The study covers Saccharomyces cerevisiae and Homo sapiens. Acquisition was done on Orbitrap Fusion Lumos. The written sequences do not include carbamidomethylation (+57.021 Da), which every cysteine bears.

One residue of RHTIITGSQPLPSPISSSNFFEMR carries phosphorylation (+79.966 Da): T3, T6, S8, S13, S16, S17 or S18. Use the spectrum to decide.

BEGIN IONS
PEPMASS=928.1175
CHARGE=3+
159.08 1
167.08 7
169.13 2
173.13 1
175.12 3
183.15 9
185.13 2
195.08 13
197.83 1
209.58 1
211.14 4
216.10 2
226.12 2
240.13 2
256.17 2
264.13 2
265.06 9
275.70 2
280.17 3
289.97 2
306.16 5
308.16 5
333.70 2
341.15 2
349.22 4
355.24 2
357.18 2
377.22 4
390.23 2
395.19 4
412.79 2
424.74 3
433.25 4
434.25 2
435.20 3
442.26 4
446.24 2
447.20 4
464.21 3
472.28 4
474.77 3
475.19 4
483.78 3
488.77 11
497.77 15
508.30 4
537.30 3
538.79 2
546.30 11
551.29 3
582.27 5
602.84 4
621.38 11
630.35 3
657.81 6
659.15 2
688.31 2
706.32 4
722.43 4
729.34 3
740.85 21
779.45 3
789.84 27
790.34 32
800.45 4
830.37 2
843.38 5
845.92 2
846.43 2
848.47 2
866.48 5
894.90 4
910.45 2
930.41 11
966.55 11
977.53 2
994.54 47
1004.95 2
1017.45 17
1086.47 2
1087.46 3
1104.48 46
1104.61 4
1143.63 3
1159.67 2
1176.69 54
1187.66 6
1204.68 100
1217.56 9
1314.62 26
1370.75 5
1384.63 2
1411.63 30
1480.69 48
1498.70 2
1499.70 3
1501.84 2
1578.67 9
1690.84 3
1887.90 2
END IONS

It sits on S13: RHTIITGSQPLPS[+79.9663]PISSSNFFEMR. S13 fits y9+ at 1104.48, y10+ at 1217.56 and y11+ at 1314.62; the alternative, S16, fails to. The site that agrees with y8+ at 1017.45, y9+ at 1104.48 and y11+ at 1314.62 is S13 and not S17. Looking at y13++ at 789.84, b9+ at 994.54 and b11+ at 1204.68, the match is with S13, not with S8.

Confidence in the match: secure, 99%
Matched peaks:
- int. TG, 159.08
- y1+, 175.12
- int. PL-CO, 183.15
- int. PL, 211.14
- int. SQ, 216.10
- int. QP, 226.12
- int. PS[+79.9663], 265.06
- y2+, 306.16
- b7++, 390.23
- b8-H2O++, 424.74
- y3+, 435.20
- int. PLPS[+79.9663], 475.19
- b9-H2O++, 488.77
- b9++, 497.77
- b4+, 508.30
- b10-H2O++, 537.30
- b10++, 546.30
- y4+, 582.27
- b11++, 602.84
- b5+, 621.38
- y11++, 657.81
- b6+, 722.43
- y5+, 729.34
- y13-H3PO4++, 740.85
- b7+, 779.45
- y13++, 789.84
- y13++ iso1, 790.34
- y6+, 843.38
- y15-H3PO4++, 845.92
- y15-H3PO4++ iso1, 846.43
- b8-H2O+, 848.47
- b8+, 866.48
- y15++, 894.90
- y7+, 930.41
- a9+, 966.55
- b9+, 994.54
- y8+, 1017.45
- y9-H2O+, 1086.47
- y9-NH3+, 1087.46
- y9+, 1104.48
- a11+, 1176.69
- b11-NH3+, 1187.66
- b11+, 1204.68
- y10+, 1217.56
- y11+, 1314.62
- b13-H3PO4+, 1370.75
- y13-H3PO4+, 1480.69
- y13+, 1578.67
- y15-H3PO4+, 1690.84